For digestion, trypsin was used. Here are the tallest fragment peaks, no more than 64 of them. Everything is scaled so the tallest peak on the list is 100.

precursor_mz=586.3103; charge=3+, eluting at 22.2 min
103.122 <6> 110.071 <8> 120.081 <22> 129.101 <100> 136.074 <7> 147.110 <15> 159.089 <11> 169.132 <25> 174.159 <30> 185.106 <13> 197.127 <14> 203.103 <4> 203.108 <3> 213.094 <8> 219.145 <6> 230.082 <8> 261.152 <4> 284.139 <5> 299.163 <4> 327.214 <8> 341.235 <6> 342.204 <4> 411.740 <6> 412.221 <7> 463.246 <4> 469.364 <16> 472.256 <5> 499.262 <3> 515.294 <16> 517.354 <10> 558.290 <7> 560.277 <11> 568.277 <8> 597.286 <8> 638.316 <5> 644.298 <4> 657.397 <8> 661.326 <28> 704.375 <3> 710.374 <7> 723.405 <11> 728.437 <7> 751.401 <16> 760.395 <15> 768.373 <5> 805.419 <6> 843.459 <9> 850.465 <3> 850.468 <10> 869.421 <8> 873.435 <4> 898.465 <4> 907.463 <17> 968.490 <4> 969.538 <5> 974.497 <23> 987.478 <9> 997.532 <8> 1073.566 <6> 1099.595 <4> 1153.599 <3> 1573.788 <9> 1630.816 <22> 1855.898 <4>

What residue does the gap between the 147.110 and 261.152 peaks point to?
Peak-to-peak difference 114.042; matches asparagine (N), residue mass 114.043.

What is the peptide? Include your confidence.
PDAKPEIVFVTGNQNK 99%

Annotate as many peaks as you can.
129.101 (y1-H2O+), 661.326 (y6+), 120.081 (Imm-F), 907.463 (y8+), 751.401 (b7+), 760.395 (y7+), 147.110 (y1+), 560.277 (y5+), 723.405 (a7+), 850.468 (b8+), 997.532 (b9+), 412.221 (b4+), 969.538 (a9+), 638.316 (b6+), 261.152 (y2+), 644.298 (y6-NH3+), 342.204 (internal EIV), 499.262 (b9++)

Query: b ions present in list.
b4, b6, b7, b8 and b9.

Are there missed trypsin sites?
Zero.

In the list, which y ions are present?
y1, y2, y5, y6, y7 and y8.

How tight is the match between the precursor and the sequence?
Taking 586.3125 as the calculated m/z, the error equals -3.7 ppm.